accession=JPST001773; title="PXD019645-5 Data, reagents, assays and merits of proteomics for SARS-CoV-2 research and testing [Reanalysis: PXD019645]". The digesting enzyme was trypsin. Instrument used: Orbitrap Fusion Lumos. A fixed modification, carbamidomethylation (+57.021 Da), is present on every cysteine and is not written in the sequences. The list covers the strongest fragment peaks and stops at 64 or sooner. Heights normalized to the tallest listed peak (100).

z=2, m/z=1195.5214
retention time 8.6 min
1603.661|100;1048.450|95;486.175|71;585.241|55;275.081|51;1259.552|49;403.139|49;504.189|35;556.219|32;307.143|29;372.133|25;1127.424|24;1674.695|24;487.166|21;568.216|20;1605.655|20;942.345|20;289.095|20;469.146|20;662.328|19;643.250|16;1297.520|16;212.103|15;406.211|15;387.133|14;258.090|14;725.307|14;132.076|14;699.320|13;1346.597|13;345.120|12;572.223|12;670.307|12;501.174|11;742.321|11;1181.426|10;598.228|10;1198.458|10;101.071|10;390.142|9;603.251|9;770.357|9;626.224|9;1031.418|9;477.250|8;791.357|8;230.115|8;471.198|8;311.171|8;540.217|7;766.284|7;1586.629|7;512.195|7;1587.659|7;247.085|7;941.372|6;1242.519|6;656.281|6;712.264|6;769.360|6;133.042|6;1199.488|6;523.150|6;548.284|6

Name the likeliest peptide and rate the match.
NCQTVLAPCSPNPCENAAVCK (confidence 0.99)

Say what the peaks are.
mz,ion
307.143,y2 +CK
406.211,y3 +V
477.250,y4 +A
548.284,y5 +A
662.328,y6 +N
1048.450,y9 +PCE
1259.552,y11 +PN
1346.597,y12 +S
1603.661,y14 +PC
1674.695,y15 +A
275.081,b2 +NC
403.139,b3 +Q
504.189,b4 +T
603.251,b5 +V
1031.418,y9-NH3
1242.519,y11-NH3
1586.629,y14-NH3
486.175,b4-H2O
487.166,b4-NH3
585.241,b5-H2O
699.320,b6-NH3
769.360,b7-H2O
770.357,b7-NH3
247.085,a2
212.103,int(PN)
230.115,int(QT)
258.090,int(PC)
289.095,int(CQ)
345.120,int(PCS)
372.133,int(NPC)
387.133,int(PCE)
390.142,int(CQT)
501.174,int(NPCE)
556.219,int(PCSPN)
598.228,int(PNPCE)
643.250,int(PCENAA)
101.071,immonium Q
133.042,immonium C(cam)

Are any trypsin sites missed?
No missed sites.

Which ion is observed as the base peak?
The peak at m/z 1603.661 belongs to y14, i.e. the last 14 residues (PCSPNPCENAAVCK), charge 1+.

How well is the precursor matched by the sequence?
Error in ppm: 0.0 (calculated m/z 1195.5214).